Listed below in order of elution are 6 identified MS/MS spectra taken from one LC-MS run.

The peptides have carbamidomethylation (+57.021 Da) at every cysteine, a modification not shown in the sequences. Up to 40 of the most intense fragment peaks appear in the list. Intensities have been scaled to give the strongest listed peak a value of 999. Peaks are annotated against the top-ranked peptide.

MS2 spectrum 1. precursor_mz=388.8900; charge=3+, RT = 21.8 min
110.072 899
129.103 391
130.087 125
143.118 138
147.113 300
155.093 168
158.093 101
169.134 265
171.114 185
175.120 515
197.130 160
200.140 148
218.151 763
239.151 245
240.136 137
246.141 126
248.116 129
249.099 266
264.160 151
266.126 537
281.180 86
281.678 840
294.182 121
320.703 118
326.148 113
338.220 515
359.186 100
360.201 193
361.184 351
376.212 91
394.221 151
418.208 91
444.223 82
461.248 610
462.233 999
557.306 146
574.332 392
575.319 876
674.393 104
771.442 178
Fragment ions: y1+ +R (175.120), y3+ +GQ[+0.9840] (361.184), y4+ +T (462.233), y5+ +L (575.319), y6+ +V (674.393), y7+ +P (771.442), b2+ +HQ (266.126), b3+ +K (394.221), b4++ +P (246.141), y1-NH3+ (158.093), y4-H2O+ (444.223), y5-H2O+ (557.306), b2-H2O+ (248.116), b2-NH3+ (249.099), b3-H2O+ (376.212), int. PV-CO (169.134), int. PV (197.130), immonium H (110.072)
Suggested sequence: HQKPVLTGQ[+0.9840]R
Conf.: 0.99
Share of listed intensity explained: 50% | Species: Homo sapiens

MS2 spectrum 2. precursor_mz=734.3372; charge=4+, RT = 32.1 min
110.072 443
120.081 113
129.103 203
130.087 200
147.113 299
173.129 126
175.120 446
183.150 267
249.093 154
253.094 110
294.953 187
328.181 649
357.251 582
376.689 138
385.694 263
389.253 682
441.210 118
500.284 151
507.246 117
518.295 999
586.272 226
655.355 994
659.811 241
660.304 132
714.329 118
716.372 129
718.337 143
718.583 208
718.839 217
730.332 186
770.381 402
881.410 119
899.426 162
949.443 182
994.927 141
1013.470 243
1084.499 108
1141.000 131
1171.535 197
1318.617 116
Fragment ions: y1+ +R (175.120), y3+ +TI (389.253), y4+ +E (518.295), y5+ +H (655.355), y5++ (328.181), y6+ +D (770.381), y6++ (385.694), y7+ +E (899.426), y8+ +N (1013.470), y9+ +A (1084.499), y10+ +S (1171.535), y10++ (586.272), y11+ +F (1318.617), y11++ (659.811), y18+++ (730.332), y4-H2O+ (500.284), y6-H2O++ (376.689), y7-H2O+ (881.410), y7-H2O++ (441.210), int. DH (253.094), immonium H (110.072), immonium F (120.081)
Suggested sequence: IDDGDKTKMTNHCVFSANEDHETIR selected as M+1
Conf.: 0.90
Share of listed intensity explained: 67% | Species: Homo sapiens

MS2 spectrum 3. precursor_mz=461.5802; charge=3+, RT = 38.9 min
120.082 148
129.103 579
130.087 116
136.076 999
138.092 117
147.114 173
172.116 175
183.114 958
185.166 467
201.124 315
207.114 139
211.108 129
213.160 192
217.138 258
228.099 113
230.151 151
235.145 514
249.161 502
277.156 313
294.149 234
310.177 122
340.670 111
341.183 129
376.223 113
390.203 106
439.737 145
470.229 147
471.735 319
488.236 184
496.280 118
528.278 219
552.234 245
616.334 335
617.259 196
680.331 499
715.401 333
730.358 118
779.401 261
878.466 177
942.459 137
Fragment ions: y1+ +K (147.114), y2+ +M[+15.9949] (294.149), y4+ +EE (552.234), y5+ +K (680.331), y5++ (340.670), y6+ +V (779.401), y6++ (390.203), y7+ +Y (942.459), y7++ (471.735), y8++ +L (528.278), y1-H2O+ (129.103), y1-NH3+ (130.087), y2-CH4SO+ (230.151), y4-CH4SO+ (488.236), y5-CH4SO+ (616.334), y6-CH4SO+ (715.401), y7-CH4SO+ (878.466), y7-CH4SO++ (439.737), y8-CH4SO++ (496.280), b2-H2O+ (211.108), b3-H2O+ (310.177), a2+ (201.124), int. VLY (376.223), immonium Y (136.076)
Suggested sequence: EVVLYVKEEM[+15.9949]K
Conf.: 0.99
Share of listed intensity explained: 58% | Species: Homo sapiens

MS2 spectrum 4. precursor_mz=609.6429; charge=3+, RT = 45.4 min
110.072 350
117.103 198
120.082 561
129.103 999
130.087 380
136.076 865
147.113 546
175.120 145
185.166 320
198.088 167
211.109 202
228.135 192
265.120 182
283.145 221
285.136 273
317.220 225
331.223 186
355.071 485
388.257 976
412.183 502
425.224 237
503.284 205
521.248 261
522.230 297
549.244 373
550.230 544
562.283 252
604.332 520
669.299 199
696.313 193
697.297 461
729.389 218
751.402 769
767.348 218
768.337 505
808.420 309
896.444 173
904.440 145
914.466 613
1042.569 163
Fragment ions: y1+ +K (147.113), y3+ +GL (317.220), y4+ +A (388.257), y5+ +D (503.284), y6+ +T (604.332), y7+ +F (751.402), y8+ +Y (914.466), y9+ +K (1042.569), y1-H2O+ (129.103), y1-NH3+ (130.087), b2-H2O+ (198.088), b4-H2O+ (412.183), b5-H2O+ (549.244), b5-NH3+ (550.230), b6-H2O+ (696.313), b6-NH3+ (697.297), b7-H2O+ (767.348), b7-NH3+ (768.337), int. HF (285.136), immonium H (110.072), immonium F (120.082), immonium Y (136.076)
Suggested sequence: QSVDHFAKYFTDAGLK
Conf.: 0.99
Share of listed intensity explained: 71% | Species: Homo sapiens

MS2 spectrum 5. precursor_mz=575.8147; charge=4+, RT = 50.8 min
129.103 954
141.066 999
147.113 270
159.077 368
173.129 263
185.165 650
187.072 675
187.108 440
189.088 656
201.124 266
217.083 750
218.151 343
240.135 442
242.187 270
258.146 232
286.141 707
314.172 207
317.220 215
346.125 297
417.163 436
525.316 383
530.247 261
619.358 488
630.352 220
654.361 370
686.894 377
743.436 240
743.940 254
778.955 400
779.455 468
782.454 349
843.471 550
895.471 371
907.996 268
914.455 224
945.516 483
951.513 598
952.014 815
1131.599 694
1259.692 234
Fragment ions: y1+ +K (147.113), y2+ +A (218.151), y3+ +V (317.220), y5+ +AH (525.316), y6+ +E (654.361), y7+ +K (782.454), y8+ +Y (945.516), y9+ +W (1131.599), y10+ +K (1259.692), y10++ (630.352), y11++ +L (686.894), y12++ +I (743.436), y13++ +A (778.955), y14++ +E (843.471), y15++ +E (907.996), y16++ +S (951.513), b2+ +AD (187.072), b3+ +V (286.141), y1-H2O+ (129.103), y2-NH3+ (201.124), a2+ (159.077), a3+ (258.146), int. SE-CO (189.088), int. SE (217.083), int. LK (242.187), int. EAI (314.172), int. SEE (346.125), int. SEEA (417.163), y12++ isotope (743.940), y13++ isotope (779.455), y16++ isotope (952.014)
Suggested sequence: ADVLSEEAILKWYKEAHVAK
Conf.: 0.99
Share of listed intensity explained: 76% | Species: Homo sapiens

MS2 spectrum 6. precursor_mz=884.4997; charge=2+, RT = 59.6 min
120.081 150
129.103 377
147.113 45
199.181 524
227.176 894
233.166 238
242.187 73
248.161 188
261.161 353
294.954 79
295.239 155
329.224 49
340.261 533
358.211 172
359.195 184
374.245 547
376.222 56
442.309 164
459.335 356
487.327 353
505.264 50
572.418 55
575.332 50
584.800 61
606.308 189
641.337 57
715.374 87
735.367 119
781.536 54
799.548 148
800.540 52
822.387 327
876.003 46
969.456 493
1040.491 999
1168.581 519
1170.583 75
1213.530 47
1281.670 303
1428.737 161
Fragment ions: y1+ +K (147.113), y2+ +T (248.161), y3+ +Q (376.222), y4+ +E (505.264), y5+ +T (606.308), y7+ +SE (822.387), y8+ +F (969.456), y9+ +A (1040.491), y10+ +K (1168.581), y10++ (584.800), y11+ +L (1281.670), y11++ (641.337), y12+ +F (1428.737), b2+ +LL (227.176), b3+ +L (340.261), b4+ +F (487.327), b7+ +LKA (799.548), y1-H2O+ (129.103), y3-H2O+ (358.211), y3-NH3+ (359.195), b7-H2O+ (781.536), a2+ (199.181), a4+ (459.335), int. LF-CO (233.166), int. LK (242.187), int. LF (261.161), int. LLF (374.245), immonium F (120.081)
Suggested sequence: LLLFLKAFSETEQTK
Conf.: 0.99
Share of listed intensity explained: 90% | Species: Homo sapiens

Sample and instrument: The sample analysed here came from Homo sapiens. Cleaved with trypsin. Tandem mass spectra were obtained by HCD.